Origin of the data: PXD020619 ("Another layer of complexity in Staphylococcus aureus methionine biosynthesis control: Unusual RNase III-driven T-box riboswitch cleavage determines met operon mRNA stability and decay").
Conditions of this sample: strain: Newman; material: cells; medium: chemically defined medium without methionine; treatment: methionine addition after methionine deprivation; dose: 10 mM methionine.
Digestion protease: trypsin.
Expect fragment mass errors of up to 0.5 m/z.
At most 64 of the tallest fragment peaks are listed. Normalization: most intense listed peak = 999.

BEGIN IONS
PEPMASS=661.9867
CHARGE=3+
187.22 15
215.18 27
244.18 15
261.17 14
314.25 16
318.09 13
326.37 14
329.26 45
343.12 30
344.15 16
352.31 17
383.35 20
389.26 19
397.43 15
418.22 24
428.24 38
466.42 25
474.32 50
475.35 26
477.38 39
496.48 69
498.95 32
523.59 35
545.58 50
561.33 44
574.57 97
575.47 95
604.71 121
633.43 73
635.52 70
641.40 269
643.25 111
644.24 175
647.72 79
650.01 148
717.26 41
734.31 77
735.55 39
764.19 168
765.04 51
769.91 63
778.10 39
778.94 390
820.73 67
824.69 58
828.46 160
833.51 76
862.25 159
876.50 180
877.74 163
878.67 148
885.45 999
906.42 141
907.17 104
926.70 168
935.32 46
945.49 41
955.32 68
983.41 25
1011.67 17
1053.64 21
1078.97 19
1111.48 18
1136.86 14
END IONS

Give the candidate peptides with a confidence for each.
TINVGTEGTYAPFSFHDK
Estimated confidence: 0.99

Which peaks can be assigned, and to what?
m/z 885.45: y16²⁺
m/z 778.94: y14²⁺
m/z 876.50: y16-H2O²⁺
m/z 828.46: y15²⁺
m/z 862.25: b16²⁺
m/z 633.43: y5
m/z 635.52: y11²⁺
m/z 329.26: b3
m/z 428.24: b4
m/z 215.18: b2
m/z 1111.48: y9